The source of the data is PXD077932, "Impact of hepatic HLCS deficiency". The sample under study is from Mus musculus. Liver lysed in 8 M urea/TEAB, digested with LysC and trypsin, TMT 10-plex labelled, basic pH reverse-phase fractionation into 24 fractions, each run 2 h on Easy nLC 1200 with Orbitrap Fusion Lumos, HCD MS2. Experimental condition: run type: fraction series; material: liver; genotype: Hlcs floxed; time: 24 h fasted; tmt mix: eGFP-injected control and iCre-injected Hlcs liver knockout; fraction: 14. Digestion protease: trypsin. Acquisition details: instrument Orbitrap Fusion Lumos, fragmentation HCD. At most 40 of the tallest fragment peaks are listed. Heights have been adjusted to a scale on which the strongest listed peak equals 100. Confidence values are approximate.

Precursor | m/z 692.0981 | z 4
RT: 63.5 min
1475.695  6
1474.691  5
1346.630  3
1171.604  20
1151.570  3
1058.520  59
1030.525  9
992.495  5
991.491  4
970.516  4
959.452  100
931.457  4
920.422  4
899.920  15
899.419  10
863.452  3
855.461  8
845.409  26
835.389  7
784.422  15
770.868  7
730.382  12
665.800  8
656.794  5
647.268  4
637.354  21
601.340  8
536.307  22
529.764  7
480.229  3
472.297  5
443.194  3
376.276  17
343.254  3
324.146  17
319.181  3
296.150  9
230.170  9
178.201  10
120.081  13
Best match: HWHADLRPDDSPLEAGLAFTC[Carbamidomethyl]K[TMT6plex] (99%)
Modified residues: carbamidomethylation on C21 and a TMT 6/10/11-plex tag on K22 | Elemental formula: C120[13C]4H186N33[15N]O36S | Monoisotopic mass: 2764.3594 Da | Precursor mass error: +1.4 ppm | Explained intensity: 39% | Bonds covered: 11 of 21 | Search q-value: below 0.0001 | From protein: Sarcosine dehydrogenase, mitochondrial (Sardh, Q99LB7) | Organism: Mus musculus | Residues the ladder does not order: H1-W2, H3-D5, L6-S11, P12-L13, A15-G16
Annotation: immonium F (120.081), whole tag (230.170), a2 (296.150), y3^2 (319.181), b2 (324.146), y1 (376.276), b3-H2O (443.194), y2 (536.307), y3 (637.354), b5 (647.268), b11-H2O^2 (656.794), b11^2 (665.800), b13^2 (770.868), y4 (784.422), b14^2 (835.389), y5 (855.461), b16^2 (899.419), b16^2 iso1 (899.920)